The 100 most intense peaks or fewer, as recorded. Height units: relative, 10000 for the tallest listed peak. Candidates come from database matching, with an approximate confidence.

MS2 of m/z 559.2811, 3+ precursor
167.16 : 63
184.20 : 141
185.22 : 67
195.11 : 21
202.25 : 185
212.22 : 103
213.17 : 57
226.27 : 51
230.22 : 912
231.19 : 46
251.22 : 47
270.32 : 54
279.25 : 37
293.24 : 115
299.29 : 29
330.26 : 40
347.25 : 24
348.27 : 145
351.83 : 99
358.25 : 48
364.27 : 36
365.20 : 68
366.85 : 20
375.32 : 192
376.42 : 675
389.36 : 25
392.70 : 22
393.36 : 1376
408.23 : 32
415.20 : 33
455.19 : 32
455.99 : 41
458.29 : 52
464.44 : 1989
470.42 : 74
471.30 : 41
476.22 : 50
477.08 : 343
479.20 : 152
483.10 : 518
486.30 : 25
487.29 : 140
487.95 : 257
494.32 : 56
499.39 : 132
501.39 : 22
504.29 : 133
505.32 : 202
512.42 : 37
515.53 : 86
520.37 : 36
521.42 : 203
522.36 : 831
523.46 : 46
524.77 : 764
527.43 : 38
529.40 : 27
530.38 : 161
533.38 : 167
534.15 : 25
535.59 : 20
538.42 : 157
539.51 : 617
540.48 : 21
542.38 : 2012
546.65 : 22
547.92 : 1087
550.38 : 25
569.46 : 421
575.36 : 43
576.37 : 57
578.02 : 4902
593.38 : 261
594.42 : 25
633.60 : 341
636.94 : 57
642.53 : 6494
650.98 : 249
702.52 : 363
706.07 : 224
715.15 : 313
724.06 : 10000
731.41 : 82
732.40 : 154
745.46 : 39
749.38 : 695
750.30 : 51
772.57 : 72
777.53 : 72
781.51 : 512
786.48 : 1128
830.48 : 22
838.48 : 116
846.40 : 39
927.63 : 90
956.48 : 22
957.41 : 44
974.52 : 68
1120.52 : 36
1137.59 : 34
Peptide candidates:
* NDYEARPQYYK[+229.1629]: almost certain
Molecular formula: C73[13C]4H111N18[15N]O23 | Calculated mass: 1674.8205 Da | Error: +0.6 ppm | Matched intensity: 79% | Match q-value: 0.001 | Protein match: Protein diaphanous homolog 1 (DIAPH1, O60610) | Residues: 422-432 | Organism: Homo sapiens | Precursor neutral mass: 1674.821 Da | Order taken from the database: P7-Q8
Ion assignments: [(376.42, "y_1"), (539.51, "y_2"), (702.52, "y_3"), (464.44, "y_5++"), (542.38, "y_6++"), (578.02, "y_7++"), (642.53, "y_8++"), (724.06, "y_9++"), (483.10, "y_9+++"), (781.51, "y_10++"), (230.22, "b_2"), (393.36, "b_3"), (522.36, "b_4"), (593.38, "b_5"), (749.38, "b_6"), (487.95, "b_8++"), (650.98, "b_10++"), (633.60, "y_8-H2O++"), (715.15, "y_9-H2O++"), (505.32, "b_4-NH3"), (523.46, "b_4 isotope"), (540.48, "y_2 isotope"), (594.42, "b_5 isotope"), (750.30, "b_6 isotope")]

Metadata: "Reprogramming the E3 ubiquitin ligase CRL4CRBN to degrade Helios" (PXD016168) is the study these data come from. Organism(s): Homo sapiens. Conditions of this sample: run type: fraction series; strain: Jurkat; material: cells; health: T-cell acute lymphoblastic leukemia cell line; time: 4 hours; tmt channels: vehicle (DMSO) x3, ALV1 1 µM, ALV2 1 µM; fraction: 12. Proteins were subjected to digestion with trypsin. Instrument: Orbitrap Fusion Lumos, CID. Fragments were measured at unit resolution, so match them within 0.5 m/z.